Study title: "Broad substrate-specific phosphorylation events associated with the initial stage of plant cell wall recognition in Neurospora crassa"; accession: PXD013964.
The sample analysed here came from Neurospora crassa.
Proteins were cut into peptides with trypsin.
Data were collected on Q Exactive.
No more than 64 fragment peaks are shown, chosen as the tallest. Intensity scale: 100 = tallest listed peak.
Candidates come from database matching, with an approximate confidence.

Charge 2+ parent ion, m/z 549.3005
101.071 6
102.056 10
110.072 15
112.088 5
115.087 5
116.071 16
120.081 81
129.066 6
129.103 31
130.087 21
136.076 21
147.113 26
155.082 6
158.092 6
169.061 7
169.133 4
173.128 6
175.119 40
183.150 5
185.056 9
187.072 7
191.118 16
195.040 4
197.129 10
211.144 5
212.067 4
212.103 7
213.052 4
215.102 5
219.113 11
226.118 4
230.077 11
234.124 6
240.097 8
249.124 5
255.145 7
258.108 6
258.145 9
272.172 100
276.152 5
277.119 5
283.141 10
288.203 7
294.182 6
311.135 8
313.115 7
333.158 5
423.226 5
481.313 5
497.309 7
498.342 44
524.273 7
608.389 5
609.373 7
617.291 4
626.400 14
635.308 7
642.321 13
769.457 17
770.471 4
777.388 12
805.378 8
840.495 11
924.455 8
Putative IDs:
#1 EGAAE[Methyl]QPILR (prob. 0.90)
Modified residues: methylation on E5; Formula: C47H80N14O16; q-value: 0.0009; Protein: Cyanovirin-N homolog (NCU05495, Q7S6U4); Protein positions: 70-79; Measured neutral mass: 1096.586 Da; Order taken from the database: E1-G2, P7-I8
Ions assigned:
mz,ion
101.07,imm. Q
102.06,a1+
112.09,imm. R-NH3
158.09,y1-NH3+
169.06,b2-H2O+
175.12,y1+
187.07,b2+
240.10,b3-H2O+
258.11,b3+
288.20,y2+
311.14,b4-H2O+
481.31,y4-NH3+
498.34,y4+
609.37,y5-NH3+
626.40,y5+
769.46,y6+
840.50,y7+